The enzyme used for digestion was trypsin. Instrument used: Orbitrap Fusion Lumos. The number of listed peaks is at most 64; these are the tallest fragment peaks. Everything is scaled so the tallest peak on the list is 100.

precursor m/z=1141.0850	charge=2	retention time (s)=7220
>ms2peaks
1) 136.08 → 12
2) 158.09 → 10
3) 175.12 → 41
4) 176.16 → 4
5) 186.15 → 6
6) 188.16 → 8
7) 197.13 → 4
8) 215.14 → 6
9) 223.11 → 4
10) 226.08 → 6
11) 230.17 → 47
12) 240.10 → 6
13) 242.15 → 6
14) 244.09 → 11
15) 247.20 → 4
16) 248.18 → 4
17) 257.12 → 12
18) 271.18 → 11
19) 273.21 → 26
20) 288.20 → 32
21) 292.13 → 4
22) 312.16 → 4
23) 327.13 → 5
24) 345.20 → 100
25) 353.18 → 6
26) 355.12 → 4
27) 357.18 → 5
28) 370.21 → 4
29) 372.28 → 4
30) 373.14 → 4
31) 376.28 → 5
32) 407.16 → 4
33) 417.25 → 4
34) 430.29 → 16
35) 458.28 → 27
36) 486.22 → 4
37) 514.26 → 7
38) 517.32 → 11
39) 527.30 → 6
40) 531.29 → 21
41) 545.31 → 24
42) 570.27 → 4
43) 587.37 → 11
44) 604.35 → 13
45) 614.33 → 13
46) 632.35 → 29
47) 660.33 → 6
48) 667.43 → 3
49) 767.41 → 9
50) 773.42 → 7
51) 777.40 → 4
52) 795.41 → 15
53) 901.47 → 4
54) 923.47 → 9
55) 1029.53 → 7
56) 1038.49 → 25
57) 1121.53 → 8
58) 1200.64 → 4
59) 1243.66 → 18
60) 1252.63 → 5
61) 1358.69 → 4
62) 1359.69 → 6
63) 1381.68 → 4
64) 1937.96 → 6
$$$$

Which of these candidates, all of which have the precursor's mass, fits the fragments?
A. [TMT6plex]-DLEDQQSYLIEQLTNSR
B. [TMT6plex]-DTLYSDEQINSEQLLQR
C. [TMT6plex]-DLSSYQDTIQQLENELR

C, i.e. [TMT6plex]-DLSSYQDTIQQLENELR.

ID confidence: 99%
Fragment annotation: y1 175.12 | y2 288.20 | y3 417.25 | y4 531.29 | y5 660.33 | y6 773.42 | y7 901.47 | y8 1029.53 | y10 1243.66 | y11 1358.69 | b1 345.20 | b2 458.28 | b3 545.31 | b4 632.35 | b5 795.41 | b6 923.47 | b7 1038.49 | b9 1252.63 | y1-NH3 158.09 | y2-NH3 271.18 | y4-NH3 514.26 | b3-H2O 527.30 | b4-H2O 614.33 | b5-H2O 777.40 | b8-H2O 1121.53 | a2 430.29 | a3 517.32 | a4 604.35 | a5 767.41 | internal TI-H2O 197.13 | internal TI 215.14 | internal IQ 242.15 | internal QD 244.09 | internal QQ 257.12 | internal YQ 292.13 | internal ENE-H2O 355.12 | internal LEN 357.18 | internal IQQ 370.21 | internal ENE 373.14 | internal YQD 407.16 | internal LENE 486.22 | imm(Y) 136.08 | whole tag 230.17 | y11 iso1 1359.69